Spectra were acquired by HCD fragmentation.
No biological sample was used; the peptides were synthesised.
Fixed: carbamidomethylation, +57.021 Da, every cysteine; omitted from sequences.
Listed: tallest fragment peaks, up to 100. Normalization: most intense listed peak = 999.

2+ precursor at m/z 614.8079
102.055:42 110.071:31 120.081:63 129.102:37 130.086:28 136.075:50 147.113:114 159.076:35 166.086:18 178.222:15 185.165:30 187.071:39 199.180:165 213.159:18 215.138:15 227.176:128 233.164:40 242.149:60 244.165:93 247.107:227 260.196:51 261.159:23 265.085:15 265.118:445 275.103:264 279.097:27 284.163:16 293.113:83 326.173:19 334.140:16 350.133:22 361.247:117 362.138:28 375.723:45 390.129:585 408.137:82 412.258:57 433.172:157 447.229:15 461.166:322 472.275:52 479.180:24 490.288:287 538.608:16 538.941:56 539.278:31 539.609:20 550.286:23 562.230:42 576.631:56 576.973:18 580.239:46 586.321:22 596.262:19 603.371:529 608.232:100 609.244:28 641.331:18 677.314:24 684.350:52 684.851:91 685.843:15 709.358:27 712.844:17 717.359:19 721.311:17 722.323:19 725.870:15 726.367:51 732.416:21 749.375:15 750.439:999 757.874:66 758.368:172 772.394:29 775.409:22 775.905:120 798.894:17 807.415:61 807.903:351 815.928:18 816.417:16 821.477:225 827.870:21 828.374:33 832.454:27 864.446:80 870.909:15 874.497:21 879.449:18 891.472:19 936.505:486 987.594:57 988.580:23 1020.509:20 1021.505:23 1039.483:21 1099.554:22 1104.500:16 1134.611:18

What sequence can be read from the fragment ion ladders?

The precursor ion (m/z 614.8079, charge 2+) has a neutral mass of 1227.601 Da.

y series, C-terminal residue first, counted from water plus a proton (19.018):
y1 147.113: +128.095 = K
y2 260.196: +113.083 = L/I
y3 361.247: +101.051 = T
y4 490.288: +129.041 = E
y5 603.371: +113.083 = L/I
y6 750.439: +147.068 = F
y7 821.477: +71.038 = A
y8 936.505: +115.028 = D
y9 1099.554: +163.049 = Y
From the final y ion to the whole peptide (MH+): 129.05 = E

Beginning at a proton (1.007), read the b ions from the N-terminus:
b2 293.113: +292.106 = a gap, perhaps E + Y
b3 408.137: +115.024 = D
b4 479.180: +71.043 = A

With a calculated mass of 1227.602 Da, EYDAFIETIK is the matched peptide. These steps cannot tell L from I.

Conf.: high, 99%
Ion assignments: 102.055 = a1, 120.081 = F immonium, 129.102 = y1-H2O, 130.086 = y1-NH3, 136.075 = Y immonium, 147.113 = y1, 159.076 = int DA-CO, 187.071 = int DA, 215.138 = int TI, 233.164 = int FI-CO, 260.196 = y2, 261.159 = int FI, 265.118 = a2, 275.103 = b2-H2O, 279.097 = int YD, 293.113 = b2, 334.140 = int DAF, 350.133 = int YDA, 361.247 = y3, 375.723 = y6 2+, 390.129 = b3-H2O, 408.137 = b3, 461.166 = b4-H2O, 472.275 = y4-H2O, 479.180 = b4, 490.288 = y4, 550.286 = y9 2+, 603.371 = y5, 608.232 = b5-H2O, 721.311 = b6-H2O, 750.439 = y6, 821.477 = y7, 936.505 = y8, 1099.554 = y9